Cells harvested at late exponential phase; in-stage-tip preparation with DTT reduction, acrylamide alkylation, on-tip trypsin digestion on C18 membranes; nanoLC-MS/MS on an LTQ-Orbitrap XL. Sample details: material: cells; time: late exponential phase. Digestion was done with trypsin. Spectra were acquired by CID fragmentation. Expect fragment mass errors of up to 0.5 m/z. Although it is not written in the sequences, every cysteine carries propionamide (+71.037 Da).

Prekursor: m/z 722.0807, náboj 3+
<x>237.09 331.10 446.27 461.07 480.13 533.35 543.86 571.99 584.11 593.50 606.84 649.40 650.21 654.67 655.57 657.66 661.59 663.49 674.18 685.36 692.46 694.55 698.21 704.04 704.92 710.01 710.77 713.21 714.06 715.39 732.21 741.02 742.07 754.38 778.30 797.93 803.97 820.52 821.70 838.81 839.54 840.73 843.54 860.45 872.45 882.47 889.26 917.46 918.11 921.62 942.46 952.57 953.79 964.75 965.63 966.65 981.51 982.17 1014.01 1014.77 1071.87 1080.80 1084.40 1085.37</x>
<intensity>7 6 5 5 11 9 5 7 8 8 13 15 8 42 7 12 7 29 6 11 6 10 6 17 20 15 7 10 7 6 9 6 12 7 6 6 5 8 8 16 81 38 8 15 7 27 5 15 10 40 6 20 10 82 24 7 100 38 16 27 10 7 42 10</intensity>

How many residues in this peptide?
19 residues.

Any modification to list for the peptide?
No.

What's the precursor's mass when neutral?
2163.220 Da, obtained as 3 × (m/z − 1.00728).

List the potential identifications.
HVENITQVYKLPAVVAINR, 99%

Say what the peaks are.
237.09 is b2, 480.13 is b4, 606.84 is b10++, 663.49 is b11++, 839.54 is y8, 840.73 is y8 M+1, 882.47 is b16++, 921.62 is b8, 952.57 is y9, 964.75 is y17++, 1014.01 is y18++, 1080.80 is y10, 1084.40 is b9, 1085.37 is b9 M+1